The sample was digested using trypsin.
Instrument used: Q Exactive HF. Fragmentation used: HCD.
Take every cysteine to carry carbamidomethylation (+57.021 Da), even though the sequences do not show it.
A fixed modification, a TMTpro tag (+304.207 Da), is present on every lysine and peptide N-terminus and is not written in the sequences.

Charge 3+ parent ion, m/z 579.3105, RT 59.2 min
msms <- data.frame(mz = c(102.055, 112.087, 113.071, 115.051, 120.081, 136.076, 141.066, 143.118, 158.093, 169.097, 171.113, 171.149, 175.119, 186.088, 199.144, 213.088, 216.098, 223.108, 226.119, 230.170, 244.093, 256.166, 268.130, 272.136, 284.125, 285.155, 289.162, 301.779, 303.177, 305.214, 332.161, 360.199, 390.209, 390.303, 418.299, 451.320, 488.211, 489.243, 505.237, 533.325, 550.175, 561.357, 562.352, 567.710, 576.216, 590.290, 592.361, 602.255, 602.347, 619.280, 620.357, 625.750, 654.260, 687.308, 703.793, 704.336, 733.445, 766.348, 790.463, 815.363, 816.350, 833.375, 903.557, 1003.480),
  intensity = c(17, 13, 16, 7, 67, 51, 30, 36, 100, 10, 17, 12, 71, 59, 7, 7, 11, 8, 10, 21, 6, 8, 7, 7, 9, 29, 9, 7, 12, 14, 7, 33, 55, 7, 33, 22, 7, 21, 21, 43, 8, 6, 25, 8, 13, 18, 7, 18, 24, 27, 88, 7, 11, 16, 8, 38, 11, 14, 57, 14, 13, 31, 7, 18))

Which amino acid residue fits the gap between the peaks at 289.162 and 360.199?
That is a gap of 71.037, so it matches alanine (A) (residue mass 71.037).

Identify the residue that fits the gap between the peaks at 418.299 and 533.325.
Between the peaks lies a gap of 115.026, matching aspartate (D), for which the residue mass is 115.027.

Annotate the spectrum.
y1 +R 175.119; y2 +N 289.162; y3 +A 360.199; y4 +E 489.243; y5 +T 590.290; y6 +N 704.336; y7 +E 833.375; y9 +GL 1003.480; b1 +L 418.299; b2 +D 533.325; b3 +S 620.357; b4 +I 733.445; b5 +G 790.463; y1-NH3 158.093; y2-NH3 272.136; y6-NH3 687.308; y7-H2O 815.363; y7-NH3 816.350; b3-H2O 602.347; a1 390.303; a3 592.361; internal-IG-CO 143.118; internal-IG 171.113; internal-AN 186.088; internal-NT 216.098; internal-EN 244.093; E immonium 102.055; R-NH3 immonium 112.087; whole tag 305.214

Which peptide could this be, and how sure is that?
1. LDSIGLENTEANR (secure, 99%)

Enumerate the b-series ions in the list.
b1, b2, b3, b4 and b5.

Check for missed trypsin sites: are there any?
No missed sites.

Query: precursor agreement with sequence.
Error in ppm: +1.4 (calculated m/z 579.3097).